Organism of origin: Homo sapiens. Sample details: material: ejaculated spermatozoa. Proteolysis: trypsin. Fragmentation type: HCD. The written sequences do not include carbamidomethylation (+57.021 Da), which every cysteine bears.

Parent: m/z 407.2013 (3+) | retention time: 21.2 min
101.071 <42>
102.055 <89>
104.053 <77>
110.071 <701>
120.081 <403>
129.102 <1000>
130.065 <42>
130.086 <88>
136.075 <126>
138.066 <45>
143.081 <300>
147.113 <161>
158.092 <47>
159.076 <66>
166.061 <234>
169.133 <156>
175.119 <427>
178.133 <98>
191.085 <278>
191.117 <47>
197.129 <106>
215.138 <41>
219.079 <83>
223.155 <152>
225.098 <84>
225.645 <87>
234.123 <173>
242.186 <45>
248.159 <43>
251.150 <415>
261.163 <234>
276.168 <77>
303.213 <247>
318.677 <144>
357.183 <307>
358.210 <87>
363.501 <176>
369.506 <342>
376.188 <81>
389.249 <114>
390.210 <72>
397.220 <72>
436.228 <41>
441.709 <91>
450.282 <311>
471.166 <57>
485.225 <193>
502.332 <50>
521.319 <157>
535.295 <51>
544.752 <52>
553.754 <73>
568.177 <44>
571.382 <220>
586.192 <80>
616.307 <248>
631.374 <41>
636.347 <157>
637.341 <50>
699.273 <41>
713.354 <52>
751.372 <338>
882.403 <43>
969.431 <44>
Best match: LHSMDDAFKR [confident]
Chemical formula: C52H82N16O16S
Mass error: +0.4 ppm
Intensity explained: 53%
Source protein: Leucine-rich repeat and coiled-coil domain-containing protein 1 (LRRCC1, Q9C099)
Species: Homo sapiens
Measured neutral mass: 1218.582 Da
Order not fixed by the main ion series: none
Fragment ions:
immonium M: 104.053
immonium H: 110.071
immonium F: 120.081
y1-NH3: 158.092
y1: 175.119
internal SM-CO: 191.085
internal SM: 219.079
a2: 223.155
internal HS: 225.098
y3++: 225.645
b2: 251.150
y4++: 261.163
internal FK: 276.168
y2: 303.213
y5++: 318.677
y9+++: 369.506
y6++: 376.188
y7++: 441.709
y3: 450.282
internal HSMD: 471.166
y8++: 485.225
y4: 521.319
y9-H2O++: 544.752
y9++: 553.754
y5: 636.347
b6: 699.273
y6: 751.372